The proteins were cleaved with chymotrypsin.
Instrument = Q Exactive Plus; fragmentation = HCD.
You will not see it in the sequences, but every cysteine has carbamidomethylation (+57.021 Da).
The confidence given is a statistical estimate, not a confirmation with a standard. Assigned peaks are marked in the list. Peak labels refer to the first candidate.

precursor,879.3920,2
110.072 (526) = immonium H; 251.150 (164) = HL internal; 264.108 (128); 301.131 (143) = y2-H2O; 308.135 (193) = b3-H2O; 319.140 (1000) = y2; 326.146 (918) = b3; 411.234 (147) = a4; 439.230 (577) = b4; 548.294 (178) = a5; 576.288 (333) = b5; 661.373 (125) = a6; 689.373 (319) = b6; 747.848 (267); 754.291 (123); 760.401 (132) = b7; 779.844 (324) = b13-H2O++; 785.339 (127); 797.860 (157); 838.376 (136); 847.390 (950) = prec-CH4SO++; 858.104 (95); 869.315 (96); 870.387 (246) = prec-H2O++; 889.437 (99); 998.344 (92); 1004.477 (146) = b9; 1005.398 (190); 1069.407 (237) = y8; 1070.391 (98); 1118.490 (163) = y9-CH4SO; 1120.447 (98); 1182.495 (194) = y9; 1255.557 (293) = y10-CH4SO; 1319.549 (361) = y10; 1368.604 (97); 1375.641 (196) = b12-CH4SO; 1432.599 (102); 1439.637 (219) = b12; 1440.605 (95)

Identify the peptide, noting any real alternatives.
STHLHLAEDCM[Oxidation]KHY (very strong, 99%)

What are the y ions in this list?
y2, y8, y9 and y10.

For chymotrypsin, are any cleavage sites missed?
After L4 and L6; 2 in total.

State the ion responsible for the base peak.
Ion: y2. m/z: 319.140. Corresponds to the last 2 residues (HY), charge 1+.